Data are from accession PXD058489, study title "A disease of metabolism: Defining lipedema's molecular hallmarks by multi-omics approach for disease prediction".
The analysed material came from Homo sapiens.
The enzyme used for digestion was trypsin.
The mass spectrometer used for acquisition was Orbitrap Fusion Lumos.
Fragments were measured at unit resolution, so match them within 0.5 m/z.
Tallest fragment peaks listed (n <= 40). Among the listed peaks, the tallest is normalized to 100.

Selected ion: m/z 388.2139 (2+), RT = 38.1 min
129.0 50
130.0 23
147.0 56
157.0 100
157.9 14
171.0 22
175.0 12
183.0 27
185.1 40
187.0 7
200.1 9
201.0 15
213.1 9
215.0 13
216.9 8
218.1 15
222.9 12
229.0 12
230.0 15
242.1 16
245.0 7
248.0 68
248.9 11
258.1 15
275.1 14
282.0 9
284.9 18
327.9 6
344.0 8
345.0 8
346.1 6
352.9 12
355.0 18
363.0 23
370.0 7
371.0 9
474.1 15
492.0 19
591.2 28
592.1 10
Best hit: ALVEDTK - 99%
Mods: none
Theoretical neutral mass: 774.4123 Da
Cleavages seen: 5 of 6
From protein: Talin-2 (TLN2, Q9Y4G6)
Location: 2026-2032
Taxon: Homo sapiens
Observed mass: 774.413 Da
Peak annotations: {"157.0": "a2", "248.0": "y2", "147.0": "y1", "129.0": "y1-H2O", "185.1": "b2", "591.2": "y5", "363.0": "y3", "492.0": "y4", "230.0": "y2-H2O", "474.1": "y4-H2O", "592.1": "y5 iso1"}